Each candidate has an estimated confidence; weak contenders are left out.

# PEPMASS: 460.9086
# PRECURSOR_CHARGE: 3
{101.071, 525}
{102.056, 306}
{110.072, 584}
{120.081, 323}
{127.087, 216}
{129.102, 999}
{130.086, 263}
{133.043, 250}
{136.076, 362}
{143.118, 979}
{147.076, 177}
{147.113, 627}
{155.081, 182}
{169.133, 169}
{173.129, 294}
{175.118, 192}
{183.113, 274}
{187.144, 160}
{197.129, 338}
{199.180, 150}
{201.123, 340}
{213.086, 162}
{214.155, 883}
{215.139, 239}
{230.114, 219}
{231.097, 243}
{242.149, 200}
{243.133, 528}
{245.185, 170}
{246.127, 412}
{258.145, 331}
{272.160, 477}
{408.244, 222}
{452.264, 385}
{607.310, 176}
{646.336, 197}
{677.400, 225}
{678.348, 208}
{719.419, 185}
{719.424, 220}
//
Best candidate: (+57.02)-ISTESSPGLPAHK
Estimated confidence: 20%
Other candidates: ISTE(+57.02)SSPGLPAHK (prob. 10%)
Too few site-determining ions to place the modification firmly.
Identified fragments under the best match:
102.06,imm. E
110.07,imm. H
129.10,y1-H2O+
130.09,y1-NH3+
143.12,a1+
147.11,y1+
258.15,b2+
452.26,y4+
719.42,y7+

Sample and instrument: Species of origin: Mus musculus. Sample conditions: strain: NOD; material: pancreatic islets. Digestion protease: trypsin. Acquisition was done on timsTOF. Peaks come from MaxQuant's processed lists, in which most multiply charged fragments are given as 1+.